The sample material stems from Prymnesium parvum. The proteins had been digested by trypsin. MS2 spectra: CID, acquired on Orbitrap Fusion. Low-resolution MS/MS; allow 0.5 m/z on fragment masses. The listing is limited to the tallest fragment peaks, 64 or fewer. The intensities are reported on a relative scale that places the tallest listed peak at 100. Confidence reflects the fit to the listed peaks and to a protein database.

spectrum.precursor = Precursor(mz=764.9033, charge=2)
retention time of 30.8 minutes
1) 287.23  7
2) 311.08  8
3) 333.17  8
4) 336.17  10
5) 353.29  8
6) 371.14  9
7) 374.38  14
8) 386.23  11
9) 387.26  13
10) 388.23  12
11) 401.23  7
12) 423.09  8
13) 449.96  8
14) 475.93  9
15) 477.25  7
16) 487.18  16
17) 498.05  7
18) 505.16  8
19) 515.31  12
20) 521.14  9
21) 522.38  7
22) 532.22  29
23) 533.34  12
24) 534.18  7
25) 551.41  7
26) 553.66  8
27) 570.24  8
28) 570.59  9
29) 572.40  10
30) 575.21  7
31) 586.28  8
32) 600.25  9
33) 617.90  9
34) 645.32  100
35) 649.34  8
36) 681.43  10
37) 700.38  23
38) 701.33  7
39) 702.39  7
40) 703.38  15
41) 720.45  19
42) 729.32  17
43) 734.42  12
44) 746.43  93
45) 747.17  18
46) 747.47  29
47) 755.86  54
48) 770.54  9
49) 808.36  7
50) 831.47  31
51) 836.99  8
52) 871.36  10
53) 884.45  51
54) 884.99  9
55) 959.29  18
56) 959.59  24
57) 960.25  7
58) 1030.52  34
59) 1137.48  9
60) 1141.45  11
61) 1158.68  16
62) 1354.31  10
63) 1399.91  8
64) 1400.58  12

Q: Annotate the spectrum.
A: 353.29 b3-H2O+, 371.14 b3+, 374.38 y3+, 515.31 y5-NH3+, 532.22 y5+, 533.34 y5+ iso1, 570.24 b5+, 645.32 y6+, 681.43 b6-NH3+, 755.86 precursor-H2O++, 831.47 y8+, 884.45 b8+, 959.59 y9+, 1030.52 y10+, 1137.48 b11-H2O+, 1158.68 y11+, 1400.58 y13+

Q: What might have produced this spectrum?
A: KLEQAQADIGTAQR - very high

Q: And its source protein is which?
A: AAA+ ATPase domain-containing protein (AB1Y20_008392, A0AB34ITP7), residues 199 to 212.